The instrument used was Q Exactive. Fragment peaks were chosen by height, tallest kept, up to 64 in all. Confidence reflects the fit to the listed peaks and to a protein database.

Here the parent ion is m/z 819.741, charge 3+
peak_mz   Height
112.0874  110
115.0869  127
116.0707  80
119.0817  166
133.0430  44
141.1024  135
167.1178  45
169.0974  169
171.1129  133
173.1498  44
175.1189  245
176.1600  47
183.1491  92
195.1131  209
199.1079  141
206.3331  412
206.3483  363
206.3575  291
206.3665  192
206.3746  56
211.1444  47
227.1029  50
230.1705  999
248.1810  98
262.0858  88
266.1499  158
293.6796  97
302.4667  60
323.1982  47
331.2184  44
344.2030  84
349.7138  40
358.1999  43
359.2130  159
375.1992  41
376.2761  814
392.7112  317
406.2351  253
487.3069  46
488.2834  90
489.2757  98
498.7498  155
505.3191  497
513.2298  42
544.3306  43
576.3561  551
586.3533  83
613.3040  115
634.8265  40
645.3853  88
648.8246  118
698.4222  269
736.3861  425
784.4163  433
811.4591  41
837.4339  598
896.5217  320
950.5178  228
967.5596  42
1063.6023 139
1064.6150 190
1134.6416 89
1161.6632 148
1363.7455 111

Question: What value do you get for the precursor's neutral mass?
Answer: The m/z less the proton mass (1.00728), all multiplied by 3, is 2456.201 Da.

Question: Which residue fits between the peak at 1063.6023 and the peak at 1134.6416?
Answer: They sit 71.0393 apart, and that matches alanine (A) (residue mass 71.0371).

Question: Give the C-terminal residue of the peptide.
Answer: That is lysine (K).

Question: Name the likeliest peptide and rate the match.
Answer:
1. (tmt)-EARES(ph)PDTQALLTC(cam)AEK(tmt) [99%]

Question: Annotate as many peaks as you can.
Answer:
imm. R-NH3 112.0874
imm. C(cam) 133.0430
intact tag 230.1705
TC(cam) internal 262.0858
b3²⁺ 293.6796
a1 331.2184
b4²⁺ 358.1999
b1 359.2130
y1 376.2761
b5-H3PO4²⁺ 392.7112
y2-H2O 487.3069
b7-H3PO4²⁺ 498.7498
y2 505.3191
PDTQA internal 513.2298
y3 576.3561
b3 586.3533
b9-H3PO4²⁺ 613.3040
b10-H3PO4²⁺ 648.8246
y4 736.3861
b5-H3PO4 784.4163
y5 837.4339
y6 950.5178
y7 1063.6023
y8 1134.6416
y10 1363.7455

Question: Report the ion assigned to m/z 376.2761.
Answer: Ion: y1. m/z: 376.2761. Corresponds to the last residue (K), charge 1+.

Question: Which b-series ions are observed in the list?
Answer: b1, b3 and b4.

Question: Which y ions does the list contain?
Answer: y1, y2, y3, y4, y5, y6, y7, y8 and y10.